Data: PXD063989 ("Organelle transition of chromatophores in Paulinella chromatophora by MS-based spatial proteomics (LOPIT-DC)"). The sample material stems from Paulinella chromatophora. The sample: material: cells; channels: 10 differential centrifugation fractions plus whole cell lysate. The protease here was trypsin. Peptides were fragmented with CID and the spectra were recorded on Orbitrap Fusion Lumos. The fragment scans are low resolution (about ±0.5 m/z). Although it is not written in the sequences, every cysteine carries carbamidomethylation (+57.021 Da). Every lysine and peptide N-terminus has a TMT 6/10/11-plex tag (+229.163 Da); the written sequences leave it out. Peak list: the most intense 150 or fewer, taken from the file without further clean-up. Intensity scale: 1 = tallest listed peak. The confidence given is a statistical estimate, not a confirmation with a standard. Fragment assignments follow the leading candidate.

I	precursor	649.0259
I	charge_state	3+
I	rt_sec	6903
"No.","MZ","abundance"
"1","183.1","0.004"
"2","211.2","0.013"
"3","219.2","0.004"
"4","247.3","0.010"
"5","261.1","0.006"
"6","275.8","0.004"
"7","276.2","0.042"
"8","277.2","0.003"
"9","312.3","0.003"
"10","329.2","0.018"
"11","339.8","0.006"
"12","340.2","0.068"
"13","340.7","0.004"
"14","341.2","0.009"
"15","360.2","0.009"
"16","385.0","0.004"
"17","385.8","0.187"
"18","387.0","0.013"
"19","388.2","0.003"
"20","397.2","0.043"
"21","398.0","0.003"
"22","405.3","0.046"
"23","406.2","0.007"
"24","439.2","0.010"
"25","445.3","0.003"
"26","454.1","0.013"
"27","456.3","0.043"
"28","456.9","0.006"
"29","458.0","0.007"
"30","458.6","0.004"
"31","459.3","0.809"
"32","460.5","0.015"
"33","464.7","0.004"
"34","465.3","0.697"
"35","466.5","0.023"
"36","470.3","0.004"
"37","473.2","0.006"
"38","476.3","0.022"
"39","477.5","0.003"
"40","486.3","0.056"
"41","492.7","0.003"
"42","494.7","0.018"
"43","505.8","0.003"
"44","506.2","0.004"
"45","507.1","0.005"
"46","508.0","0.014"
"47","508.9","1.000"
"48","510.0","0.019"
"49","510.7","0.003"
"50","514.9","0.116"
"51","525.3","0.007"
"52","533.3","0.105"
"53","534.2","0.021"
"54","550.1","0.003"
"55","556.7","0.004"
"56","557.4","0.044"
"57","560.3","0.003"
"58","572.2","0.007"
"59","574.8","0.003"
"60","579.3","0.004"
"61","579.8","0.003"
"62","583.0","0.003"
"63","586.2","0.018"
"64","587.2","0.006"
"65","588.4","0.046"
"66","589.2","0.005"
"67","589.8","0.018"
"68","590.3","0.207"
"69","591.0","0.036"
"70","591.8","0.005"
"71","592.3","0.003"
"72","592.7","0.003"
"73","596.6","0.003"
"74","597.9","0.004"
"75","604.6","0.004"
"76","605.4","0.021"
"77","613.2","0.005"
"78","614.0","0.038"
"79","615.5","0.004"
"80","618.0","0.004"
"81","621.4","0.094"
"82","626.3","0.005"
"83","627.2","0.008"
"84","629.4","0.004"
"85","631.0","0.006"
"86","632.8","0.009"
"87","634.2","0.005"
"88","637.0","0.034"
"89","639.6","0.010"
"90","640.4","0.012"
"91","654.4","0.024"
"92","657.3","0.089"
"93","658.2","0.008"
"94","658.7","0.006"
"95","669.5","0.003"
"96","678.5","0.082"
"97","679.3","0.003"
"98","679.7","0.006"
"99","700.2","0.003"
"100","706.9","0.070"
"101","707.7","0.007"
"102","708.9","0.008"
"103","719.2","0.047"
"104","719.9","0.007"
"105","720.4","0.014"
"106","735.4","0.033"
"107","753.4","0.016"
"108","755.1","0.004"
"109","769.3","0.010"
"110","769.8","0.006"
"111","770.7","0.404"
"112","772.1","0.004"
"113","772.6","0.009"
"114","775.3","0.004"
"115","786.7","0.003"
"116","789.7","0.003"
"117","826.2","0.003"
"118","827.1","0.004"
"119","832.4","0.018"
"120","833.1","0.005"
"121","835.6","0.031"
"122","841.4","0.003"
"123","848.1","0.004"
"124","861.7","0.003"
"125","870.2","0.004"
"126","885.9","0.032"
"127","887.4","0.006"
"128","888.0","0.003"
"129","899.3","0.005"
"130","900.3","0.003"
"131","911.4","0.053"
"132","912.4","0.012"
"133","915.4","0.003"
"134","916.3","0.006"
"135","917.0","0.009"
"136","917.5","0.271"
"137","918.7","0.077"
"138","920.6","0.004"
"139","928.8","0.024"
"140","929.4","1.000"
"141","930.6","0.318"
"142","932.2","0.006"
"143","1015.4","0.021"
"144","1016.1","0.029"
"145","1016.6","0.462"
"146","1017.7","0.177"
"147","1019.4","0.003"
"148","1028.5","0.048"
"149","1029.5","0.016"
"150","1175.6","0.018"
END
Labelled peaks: 276.2 = y(2) +TR, 405.3 = y(3) +E, 476.3 = y(4) +A, 533.3 = y(5) +G, 590.3 = y(6) +G, 719.2 = y(7) +E, 929.4 = y(9) +PL, 465.3 = y(9)++, 1028.5 = y(10) +V, 514.9 = y(10)++, 588.4 = y(11)++ +F, 657.3 = b(5), 385.8 = b(6)++ +L, 917.5 = b(7) +F, 459.3 = b(7)++, 1016.6 = b(8) +V, 508.9 = b(8)++, 557.4 = b(9)++ +P, 614.0 = b(10)++ +L, 678.5 = b(11)++ +E, 706.9 = b(12)++ +G, 735.4 = b(13)++ +G, 770.7 = b(14)++ +A, 835.6 = b(15)++ +E, 885.9 = b(16)++ +T, 911.4 = y(9)-H2O, 406.2 = y(3) isotope, 534.2 = y(5) isotope, 658.2 = b(5) isotope, 912.4 = y(9)-H2O isotope, 918.7 = b(7) isotope, 930.6 = y(9) isotope, 1017.7 = b(8) isotope, 1029.5 = y(10) isotope
Suggested sequence: DGALALFVPLEGGAETR
How sure: almost certain
Monoisotopic mass: 1944.0519 Da
Matched intensity: 85%
Bond coverage: 12 of 16
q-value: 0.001
Precursor neutral mass: 1944.056 Da